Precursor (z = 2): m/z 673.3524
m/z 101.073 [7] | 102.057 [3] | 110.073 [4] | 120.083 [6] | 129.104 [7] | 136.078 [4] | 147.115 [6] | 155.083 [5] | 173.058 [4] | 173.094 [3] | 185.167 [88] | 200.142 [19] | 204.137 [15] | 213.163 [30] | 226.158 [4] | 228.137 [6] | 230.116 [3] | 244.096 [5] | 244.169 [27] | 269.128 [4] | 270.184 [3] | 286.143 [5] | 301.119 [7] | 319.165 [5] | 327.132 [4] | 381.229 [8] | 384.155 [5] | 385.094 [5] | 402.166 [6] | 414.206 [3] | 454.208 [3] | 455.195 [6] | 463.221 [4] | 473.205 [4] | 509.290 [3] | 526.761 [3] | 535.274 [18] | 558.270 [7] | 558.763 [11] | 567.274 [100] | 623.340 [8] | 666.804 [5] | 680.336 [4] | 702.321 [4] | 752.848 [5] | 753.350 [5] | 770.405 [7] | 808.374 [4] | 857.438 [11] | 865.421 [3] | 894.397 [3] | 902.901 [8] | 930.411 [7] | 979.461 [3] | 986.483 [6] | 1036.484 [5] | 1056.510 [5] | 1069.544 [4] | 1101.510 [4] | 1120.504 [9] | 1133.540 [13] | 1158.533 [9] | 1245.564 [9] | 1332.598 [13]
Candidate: LVPGNGQITM[+15.9949]N[+0.9840]GK, probability 99%
Mods: oxidation on M10 and deamidation on N11; Monoisotopic mass: 1344.6708 Da; Mass error: +14.5 ppm; Share of listed intensity explained: 56%; Bond coverage: 8 of 12; Species: Leuconostoc gelidum; Order not shown by the fragments: L1-V2, G6-Q7, I8-M10
Identified fragments:
m/z 101.073 [7] (immonium Q) | 102.057 [3] (unassigned) | 110.073 [4] (unassigned) | 120.083 [6] (unassigned) | 129.104 [7] (y1-H2O) | 136.078 [4] (unassigned) | 147.115 [6] (y1) | 155.083 [5] (internal-PG) | 173.058 [4] (internal-N[+0.9840]G) | 173.094 [3] (unassigned) | 185.167 [88] (a2) | 200.142 [19] (unassigned) | 204.137 [15] (y2) | 213.163 [30] (b2) | 226.158 [4] (unassigned) | 228.137 [6] (unassigned) | 230.116 [3] (unassigned) | 244.096 [5] (unassigned) | 244.169 [27] (unassigned) | 269.128 [4] (internal-PGN) | 270.184 [3] (unassigned) | 286.143 [5] (unassigned) | 301.119 [7] (unassigned) | 319.165 [5] (y3) | 327.132 [4] (unassigned) | 381.229 [8] (unassigned) | 384.155 [5] (unassigned) | 385.094 [5] (unassigned) | 402.166 [6] (unassigned) | 414.206 [3] (unassigned) | 454.208 [3] (internal-PGNGQ) | 455.195 [6] (unassigned) | 463.221 [4] (unassigned) | 473.205 [4] (unassigned) | 509.290 [3] (unassigned) | 526.761 [3] (unassigned) | 535.274 [18] (y11-CH4SO++) | 558.270 [7] (y11-H2O++) | 558.763 [11] (y11-NH3++) | 567.274 [100] (y11++) | 623.340 [8] (unassigned) | 666.804 [5] (unassigned) | 680.336 [4] (y6) | 702.321 [4] (unassigned) | 752.848 [5] (unassigned) | 753.350 [5] (unassigned) | 770.405 [7] (unassigned) | 808.374 [4] (unassigned) | 857.438 [11] (unassigned) | 865.421 [3] (y8) | 894.397 [3] (unassigned) | 902.901 [8] (unassigned) | 930.411 [7] (unassigned) | 979.461 [3] (y9) | 986.483 [6] (unassigned) | 1036.484 [5] (y10) | 1056.510 [5] (unassigned) | 1069.544 [4] (y11-CH4SO) | 1101.510 [4] (unassigned) | 1120.504 [9] (unassigned) | 1133.540 [13] (y11) | 1158.533 [9] (unassigned) | 1245.564 [9] (unassigned) | 1332.598 [13] (unassigned)

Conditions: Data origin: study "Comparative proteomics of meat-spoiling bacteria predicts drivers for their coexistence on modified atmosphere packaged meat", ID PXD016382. Conditions of this sample: material: bacterial cells; medium: meat simulation medium; time: exponential growth phase. The proteins had been digested by trypsin. The spectra come from Q Exactive HF-X, and fragmentation was by HCD.